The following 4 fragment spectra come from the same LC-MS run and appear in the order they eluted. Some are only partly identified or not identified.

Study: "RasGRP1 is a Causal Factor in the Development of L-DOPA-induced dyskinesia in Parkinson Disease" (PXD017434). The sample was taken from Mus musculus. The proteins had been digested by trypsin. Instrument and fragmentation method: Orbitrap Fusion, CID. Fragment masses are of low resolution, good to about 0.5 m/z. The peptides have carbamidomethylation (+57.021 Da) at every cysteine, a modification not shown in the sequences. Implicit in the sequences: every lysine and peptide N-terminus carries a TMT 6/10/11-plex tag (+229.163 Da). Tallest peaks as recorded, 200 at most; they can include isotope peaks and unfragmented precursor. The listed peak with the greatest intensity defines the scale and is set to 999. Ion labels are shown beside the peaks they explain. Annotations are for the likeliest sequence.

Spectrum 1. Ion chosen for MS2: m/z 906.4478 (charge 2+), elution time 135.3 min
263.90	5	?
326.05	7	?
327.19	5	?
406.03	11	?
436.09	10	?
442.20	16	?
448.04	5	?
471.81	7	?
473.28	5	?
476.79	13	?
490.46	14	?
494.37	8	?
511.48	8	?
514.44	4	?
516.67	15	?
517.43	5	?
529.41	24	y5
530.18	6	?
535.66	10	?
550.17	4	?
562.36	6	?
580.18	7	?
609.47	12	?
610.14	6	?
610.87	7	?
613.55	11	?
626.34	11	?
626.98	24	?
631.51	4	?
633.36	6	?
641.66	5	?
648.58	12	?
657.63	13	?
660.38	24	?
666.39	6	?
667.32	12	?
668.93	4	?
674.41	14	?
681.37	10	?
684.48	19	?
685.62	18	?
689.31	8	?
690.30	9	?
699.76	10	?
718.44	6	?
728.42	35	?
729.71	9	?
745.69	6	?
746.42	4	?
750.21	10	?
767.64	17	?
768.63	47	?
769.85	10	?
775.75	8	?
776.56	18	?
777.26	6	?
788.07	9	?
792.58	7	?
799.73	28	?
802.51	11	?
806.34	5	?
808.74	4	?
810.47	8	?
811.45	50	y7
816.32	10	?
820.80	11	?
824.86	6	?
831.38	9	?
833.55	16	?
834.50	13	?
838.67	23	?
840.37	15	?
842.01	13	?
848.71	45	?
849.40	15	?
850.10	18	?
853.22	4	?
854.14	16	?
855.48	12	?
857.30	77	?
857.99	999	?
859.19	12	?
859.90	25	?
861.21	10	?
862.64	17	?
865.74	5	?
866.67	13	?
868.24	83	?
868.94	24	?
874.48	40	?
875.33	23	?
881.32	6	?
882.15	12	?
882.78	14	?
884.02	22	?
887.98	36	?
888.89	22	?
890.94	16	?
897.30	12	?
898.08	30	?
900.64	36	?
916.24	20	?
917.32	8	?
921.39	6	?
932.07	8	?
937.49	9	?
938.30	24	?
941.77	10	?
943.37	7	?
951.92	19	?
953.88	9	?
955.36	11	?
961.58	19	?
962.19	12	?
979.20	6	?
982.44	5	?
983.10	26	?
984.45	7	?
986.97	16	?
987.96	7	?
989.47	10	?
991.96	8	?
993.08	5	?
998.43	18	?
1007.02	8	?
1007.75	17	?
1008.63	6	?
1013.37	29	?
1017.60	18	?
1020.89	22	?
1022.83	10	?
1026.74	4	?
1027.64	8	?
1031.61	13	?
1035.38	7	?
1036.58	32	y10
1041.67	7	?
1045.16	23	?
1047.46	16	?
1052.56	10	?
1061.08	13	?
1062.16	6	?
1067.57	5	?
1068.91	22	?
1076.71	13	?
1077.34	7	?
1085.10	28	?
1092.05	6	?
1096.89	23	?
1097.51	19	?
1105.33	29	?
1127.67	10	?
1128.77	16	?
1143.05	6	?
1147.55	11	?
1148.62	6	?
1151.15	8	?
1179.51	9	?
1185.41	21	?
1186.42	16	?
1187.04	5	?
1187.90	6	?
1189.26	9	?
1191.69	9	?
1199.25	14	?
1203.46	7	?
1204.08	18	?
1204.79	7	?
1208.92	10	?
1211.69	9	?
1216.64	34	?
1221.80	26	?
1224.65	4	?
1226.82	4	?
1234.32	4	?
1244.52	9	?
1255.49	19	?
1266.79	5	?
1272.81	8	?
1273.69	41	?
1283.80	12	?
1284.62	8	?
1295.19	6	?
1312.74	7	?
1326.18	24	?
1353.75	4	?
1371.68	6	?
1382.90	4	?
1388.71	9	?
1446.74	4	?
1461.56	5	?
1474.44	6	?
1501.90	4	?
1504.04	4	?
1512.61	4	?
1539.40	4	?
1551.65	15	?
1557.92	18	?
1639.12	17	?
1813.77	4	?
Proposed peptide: AFSIQGAPS[Phospho]DSGPLR
Conf.: uncertain, 50%
Alternative assignments: AFSIQGAPSDS[Phospho]GPLR, uncertain, 40%

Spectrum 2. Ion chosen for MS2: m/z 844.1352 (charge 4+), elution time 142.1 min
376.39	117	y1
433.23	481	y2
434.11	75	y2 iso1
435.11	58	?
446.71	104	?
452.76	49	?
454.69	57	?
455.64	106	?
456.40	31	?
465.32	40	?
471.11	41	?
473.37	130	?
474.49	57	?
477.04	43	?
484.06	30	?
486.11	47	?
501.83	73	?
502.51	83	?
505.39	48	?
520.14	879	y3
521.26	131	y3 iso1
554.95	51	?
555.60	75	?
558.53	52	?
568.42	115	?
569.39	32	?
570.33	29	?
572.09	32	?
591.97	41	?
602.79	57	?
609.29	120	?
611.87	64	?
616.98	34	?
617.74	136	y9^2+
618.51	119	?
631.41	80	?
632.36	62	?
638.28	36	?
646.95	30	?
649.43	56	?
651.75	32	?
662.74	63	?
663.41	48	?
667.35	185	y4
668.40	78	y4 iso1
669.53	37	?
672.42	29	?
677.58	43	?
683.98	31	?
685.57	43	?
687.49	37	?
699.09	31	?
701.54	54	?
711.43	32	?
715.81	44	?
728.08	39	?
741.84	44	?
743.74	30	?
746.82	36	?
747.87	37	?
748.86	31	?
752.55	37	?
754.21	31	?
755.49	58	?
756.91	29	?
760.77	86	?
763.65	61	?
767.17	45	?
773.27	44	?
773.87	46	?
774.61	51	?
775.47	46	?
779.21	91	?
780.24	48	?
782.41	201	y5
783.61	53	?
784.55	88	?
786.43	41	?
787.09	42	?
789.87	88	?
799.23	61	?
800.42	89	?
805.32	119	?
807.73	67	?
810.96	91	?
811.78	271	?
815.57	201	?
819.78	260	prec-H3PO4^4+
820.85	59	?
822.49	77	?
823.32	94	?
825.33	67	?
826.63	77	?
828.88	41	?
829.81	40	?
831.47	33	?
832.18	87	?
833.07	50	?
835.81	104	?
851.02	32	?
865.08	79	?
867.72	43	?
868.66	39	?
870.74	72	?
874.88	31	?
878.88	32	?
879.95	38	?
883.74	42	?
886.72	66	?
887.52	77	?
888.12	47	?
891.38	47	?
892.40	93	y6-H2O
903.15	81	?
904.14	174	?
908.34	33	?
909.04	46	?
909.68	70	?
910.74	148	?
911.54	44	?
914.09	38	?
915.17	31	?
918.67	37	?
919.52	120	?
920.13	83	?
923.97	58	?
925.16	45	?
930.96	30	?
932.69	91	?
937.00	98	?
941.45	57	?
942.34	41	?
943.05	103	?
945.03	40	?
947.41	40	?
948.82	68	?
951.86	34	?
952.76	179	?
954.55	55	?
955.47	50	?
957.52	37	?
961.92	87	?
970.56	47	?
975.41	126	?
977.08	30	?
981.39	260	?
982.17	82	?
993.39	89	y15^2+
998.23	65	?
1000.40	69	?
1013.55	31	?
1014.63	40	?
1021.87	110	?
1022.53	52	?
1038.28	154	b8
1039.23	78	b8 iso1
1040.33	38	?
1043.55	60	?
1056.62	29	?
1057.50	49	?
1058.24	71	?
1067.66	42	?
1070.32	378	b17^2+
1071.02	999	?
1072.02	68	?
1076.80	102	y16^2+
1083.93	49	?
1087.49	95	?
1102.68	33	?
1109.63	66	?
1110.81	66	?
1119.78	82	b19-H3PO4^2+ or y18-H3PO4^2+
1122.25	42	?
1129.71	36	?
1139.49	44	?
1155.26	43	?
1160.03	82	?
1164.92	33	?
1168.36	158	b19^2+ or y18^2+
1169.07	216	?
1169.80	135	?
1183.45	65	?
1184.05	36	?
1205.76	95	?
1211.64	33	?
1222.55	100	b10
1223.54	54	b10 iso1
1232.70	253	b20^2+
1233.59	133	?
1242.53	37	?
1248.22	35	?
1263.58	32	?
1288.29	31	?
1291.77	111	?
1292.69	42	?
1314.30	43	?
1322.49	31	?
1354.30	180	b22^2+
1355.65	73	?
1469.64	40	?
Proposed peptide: TEGDS[Phospho]PAAALS[Phospho]PQMHQEPVQQDFSGK
Conf.: secure, 98%
Chemical formula: C132[13C]8H221N35[15N]2O53P2S | Bond coverage: 10 of 25 | Protein's organism: Mus musculus

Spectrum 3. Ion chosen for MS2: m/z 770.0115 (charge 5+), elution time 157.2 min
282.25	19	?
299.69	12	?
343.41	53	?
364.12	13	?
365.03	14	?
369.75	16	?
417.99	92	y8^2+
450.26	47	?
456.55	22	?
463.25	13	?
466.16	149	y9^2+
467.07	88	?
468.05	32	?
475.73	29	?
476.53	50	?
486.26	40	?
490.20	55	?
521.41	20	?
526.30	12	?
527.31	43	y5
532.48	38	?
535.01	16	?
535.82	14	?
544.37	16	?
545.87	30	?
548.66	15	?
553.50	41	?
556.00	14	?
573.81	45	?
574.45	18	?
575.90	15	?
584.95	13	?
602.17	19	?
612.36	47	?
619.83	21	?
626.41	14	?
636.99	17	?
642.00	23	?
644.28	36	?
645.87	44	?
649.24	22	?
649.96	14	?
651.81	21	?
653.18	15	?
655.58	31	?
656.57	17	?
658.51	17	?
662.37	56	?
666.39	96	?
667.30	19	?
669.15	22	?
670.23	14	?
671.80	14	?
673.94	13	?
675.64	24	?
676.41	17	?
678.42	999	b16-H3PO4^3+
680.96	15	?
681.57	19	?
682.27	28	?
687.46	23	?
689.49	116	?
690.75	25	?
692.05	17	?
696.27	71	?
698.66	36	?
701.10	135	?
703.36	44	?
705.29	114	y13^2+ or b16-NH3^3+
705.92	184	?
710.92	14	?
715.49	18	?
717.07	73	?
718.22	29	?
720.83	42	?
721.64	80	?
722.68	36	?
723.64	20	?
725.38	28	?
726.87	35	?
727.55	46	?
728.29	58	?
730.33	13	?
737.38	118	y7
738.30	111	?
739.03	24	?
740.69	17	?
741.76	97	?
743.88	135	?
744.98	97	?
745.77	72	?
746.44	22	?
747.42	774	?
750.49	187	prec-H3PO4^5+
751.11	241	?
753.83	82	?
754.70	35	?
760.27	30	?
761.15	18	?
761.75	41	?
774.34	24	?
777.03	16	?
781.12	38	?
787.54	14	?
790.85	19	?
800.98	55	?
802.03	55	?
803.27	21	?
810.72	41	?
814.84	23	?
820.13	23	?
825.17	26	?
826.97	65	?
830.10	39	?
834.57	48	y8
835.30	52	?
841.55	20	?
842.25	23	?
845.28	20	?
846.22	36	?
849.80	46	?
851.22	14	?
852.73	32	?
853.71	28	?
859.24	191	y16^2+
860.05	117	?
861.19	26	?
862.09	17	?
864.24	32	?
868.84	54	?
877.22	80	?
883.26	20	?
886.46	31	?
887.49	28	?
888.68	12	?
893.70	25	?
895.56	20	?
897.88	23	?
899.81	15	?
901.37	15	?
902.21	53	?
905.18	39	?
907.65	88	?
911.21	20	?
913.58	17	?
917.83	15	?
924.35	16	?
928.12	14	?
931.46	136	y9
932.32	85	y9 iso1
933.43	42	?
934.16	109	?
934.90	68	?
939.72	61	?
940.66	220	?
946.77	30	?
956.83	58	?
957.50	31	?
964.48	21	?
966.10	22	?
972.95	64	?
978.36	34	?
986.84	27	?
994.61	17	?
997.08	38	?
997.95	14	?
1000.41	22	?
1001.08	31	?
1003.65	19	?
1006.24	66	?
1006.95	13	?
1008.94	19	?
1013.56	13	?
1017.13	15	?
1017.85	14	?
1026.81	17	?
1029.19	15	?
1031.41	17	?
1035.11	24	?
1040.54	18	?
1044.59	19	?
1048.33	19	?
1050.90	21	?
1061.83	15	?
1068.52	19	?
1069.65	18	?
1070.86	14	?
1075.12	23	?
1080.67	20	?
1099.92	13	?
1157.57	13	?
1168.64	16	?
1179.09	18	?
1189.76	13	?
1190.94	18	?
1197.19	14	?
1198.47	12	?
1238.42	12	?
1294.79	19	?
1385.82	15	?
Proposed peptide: LPPGKPGVGDVSRPFS[Phospho]PPIHSSS[Phospho]PPPIAPLAR
Conf.: uncertain, 45%
Alternative assignments: LPPGKPGVGDVSRPFSPPIHS[Phospho]SS[Phospho]PPPIAPLAR, outside chance, 20%; LPPGKPGVGDVSRPFSPPIHSS[Phospho]S[Phospho]PPPIAPLAR, outside chance, 10%; LPPGKPGVGDVSRPFS[Phospho]PPIHS[Phospho]SSPPPIAPLAR, outside chance, 10%

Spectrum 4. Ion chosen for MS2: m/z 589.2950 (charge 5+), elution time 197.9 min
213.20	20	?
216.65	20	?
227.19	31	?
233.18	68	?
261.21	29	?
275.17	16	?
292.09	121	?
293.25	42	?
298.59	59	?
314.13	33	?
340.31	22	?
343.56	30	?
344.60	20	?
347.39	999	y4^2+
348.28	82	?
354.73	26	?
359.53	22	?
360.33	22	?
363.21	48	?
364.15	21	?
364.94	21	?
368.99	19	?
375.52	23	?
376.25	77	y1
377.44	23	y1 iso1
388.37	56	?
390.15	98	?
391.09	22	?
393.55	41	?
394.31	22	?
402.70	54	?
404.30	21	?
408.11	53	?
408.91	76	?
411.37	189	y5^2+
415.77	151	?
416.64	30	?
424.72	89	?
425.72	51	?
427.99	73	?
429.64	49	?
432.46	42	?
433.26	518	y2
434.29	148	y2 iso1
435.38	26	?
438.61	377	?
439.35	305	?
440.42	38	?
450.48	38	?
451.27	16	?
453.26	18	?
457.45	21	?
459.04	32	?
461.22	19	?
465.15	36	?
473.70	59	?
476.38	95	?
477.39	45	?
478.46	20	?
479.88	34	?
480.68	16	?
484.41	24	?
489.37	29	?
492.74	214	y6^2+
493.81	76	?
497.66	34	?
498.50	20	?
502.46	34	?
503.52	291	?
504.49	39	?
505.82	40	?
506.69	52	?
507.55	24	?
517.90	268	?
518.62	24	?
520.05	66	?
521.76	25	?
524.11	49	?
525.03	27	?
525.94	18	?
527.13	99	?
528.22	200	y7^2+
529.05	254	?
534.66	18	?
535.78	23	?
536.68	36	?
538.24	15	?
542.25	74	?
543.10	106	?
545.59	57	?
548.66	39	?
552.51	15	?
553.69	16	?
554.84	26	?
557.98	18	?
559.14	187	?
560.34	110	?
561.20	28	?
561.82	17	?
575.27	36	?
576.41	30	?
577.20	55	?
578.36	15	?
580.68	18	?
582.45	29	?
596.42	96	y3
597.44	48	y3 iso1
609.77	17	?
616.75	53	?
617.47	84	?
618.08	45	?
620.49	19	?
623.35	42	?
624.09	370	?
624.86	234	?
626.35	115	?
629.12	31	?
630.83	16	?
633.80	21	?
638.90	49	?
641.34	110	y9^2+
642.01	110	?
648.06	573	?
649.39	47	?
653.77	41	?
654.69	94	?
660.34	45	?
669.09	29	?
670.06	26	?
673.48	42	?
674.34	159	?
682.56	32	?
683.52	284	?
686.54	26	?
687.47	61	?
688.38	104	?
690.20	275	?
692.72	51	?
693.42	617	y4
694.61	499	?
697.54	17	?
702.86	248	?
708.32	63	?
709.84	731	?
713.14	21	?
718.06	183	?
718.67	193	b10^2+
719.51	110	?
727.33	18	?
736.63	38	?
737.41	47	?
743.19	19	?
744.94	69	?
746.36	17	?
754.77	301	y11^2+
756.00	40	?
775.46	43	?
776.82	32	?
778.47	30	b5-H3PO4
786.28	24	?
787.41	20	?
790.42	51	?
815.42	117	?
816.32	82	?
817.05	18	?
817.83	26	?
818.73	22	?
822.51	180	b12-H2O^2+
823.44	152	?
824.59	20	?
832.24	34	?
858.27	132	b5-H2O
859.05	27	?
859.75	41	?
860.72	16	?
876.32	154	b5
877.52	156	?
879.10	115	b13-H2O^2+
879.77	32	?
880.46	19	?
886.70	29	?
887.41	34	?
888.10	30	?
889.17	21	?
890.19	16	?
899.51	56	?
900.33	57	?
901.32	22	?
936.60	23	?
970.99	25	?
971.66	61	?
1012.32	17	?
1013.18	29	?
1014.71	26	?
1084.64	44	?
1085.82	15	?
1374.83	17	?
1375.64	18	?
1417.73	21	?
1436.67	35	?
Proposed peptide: TFCGT[Phospho]PDYIAPEIIAYQPYGK
Conf.: favoured, 75%
Alternative assignments: T[Phospho]FCGTPDYIAPEIIAYQPYGK, outside chance, 15%; TFCGTPDY[Phospho]IAPEIIAYQPYGK, outside chance, 5%